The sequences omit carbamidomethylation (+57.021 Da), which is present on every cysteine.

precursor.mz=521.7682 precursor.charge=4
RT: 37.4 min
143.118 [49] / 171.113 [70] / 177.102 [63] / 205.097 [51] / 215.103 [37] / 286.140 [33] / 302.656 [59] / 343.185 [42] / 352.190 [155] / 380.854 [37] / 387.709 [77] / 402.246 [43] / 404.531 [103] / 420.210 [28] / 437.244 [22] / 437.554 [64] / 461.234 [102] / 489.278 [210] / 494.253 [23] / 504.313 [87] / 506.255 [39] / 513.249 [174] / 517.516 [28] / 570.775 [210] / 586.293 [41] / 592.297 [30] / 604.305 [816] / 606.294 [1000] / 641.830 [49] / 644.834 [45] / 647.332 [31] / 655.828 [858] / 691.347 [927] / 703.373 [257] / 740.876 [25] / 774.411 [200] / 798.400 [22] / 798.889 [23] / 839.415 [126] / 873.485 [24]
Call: HALERFEQEAVAVDSNLR, probability 0.90
Error: -0.5 ppm | Order not fixed by the main ion series: H1-Q8, N16-R18
Matched peaks: 143.118 [int. AV-CO]; 171.113 [int. AV]; 215.103 [int. VD]; 286.140 [int. AVD]; 302.656 [y5++]; 343.185 [y6-H2O++]; 352.190 [y6++]; 380.854 [b9+++]; 387.709 [y7++]; 402.246 [y3]; 404.531 [b10+++]; 437.244 [y8++]; 437.554 [b11+++]; 461.234 [b12+++]; 489.278 [y4]; 494.253 [b13+++]; 506.255 [b8++]; 517.516 [precursor-NH3++++]; 570.775 [b9++]; 586.293 [y5-H2O]; 604.305 [y5]; 606.294 [b10++]; 655.828 [b11++]; 691.347 [b12++]; 703.373 [y6]; 740.876 [b13++]; 774.411 [y7]; 798.400 [b14++]; 873.485 [y8]

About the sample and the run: Which fragmentation method? HCD. The sample consists of synthetic peptides.